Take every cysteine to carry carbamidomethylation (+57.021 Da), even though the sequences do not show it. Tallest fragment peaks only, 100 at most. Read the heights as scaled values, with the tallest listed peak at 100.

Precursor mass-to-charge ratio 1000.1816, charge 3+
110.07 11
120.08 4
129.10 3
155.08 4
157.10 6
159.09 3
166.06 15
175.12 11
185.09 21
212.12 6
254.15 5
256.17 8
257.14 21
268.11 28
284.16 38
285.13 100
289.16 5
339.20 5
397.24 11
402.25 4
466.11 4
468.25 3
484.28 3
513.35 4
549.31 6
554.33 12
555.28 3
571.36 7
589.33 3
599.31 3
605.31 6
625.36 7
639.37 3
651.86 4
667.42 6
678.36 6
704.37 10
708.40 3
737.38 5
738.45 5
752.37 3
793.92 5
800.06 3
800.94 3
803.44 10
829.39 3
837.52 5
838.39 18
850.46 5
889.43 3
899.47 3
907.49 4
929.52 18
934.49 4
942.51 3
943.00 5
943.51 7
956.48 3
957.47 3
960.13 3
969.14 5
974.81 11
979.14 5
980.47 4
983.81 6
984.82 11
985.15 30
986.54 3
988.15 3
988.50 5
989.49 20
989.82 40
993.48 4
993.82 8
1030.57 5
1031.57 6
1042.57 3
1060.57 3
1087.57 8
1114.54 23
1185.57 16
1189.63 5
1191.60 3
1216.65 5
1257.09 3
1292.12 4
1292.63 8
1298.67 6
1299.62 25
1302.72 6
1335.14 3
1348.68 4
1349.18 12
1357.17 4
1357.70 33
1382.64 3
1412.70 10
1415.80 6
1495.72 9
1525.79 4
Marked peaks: 110.07 Imm-H; 120.08 Imm-F; 175.12 y1; 257.14 a2; 285.13 b2; 289.16 y2; 339.20 int. PLQ; 402.25 y3; 468.25 int. PLQE; 549.31 y4; 605.31 int. PLQEH; 678.36 y5; 704.37 int. PLQEHV; 737.38 b12^2; 752.37 b6; 793.92 b13^2; 838.39 y6; 850.46 b14^2; 889.43 b7; 907.49 b15^2; 934.49 b16-NH3^2; 943.00 b16^2; 943.51 b16^2 isotope; 956.48 y15^2; 988.50 b8; 1087.57 b9; 1114.54 y8; 1185.57 y9; 1299.62 y10; 1349.18 y22-NH3^2; 1357.70 y22^2; 1412.70 y11; 1525.79 y12
Top hit: FHPLQEHVVKEELLNALYCEFINR
Posterior probability: 99%
Close rivals: none close
PTMs: only the fixed ones
Molecular formula: C137H208N36O38S
Explained intensity: 44%
Bond coverage: 16 of 23
From protein: Transcription elongation factor SPT6 (SUPT6H, Q7KZ85)
Protein positions: 942-965
Species: Homo sapiens
Precursor neutral mass: 2997.523 Da

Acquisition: Species of origin: Homo sapiens. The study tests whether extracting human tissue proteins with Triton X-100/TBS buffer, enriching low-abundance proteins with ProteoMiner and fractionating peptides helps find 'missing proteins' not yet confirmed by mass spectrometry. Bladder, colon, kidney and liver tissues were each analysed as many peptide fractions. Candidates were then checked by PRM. Recorded for this sample: material: bladder tissue; method: LC-MS/MS, Q Exactive HF. The digesting enzyme was trypsin. The spectra were recorded with HCD fragmentation.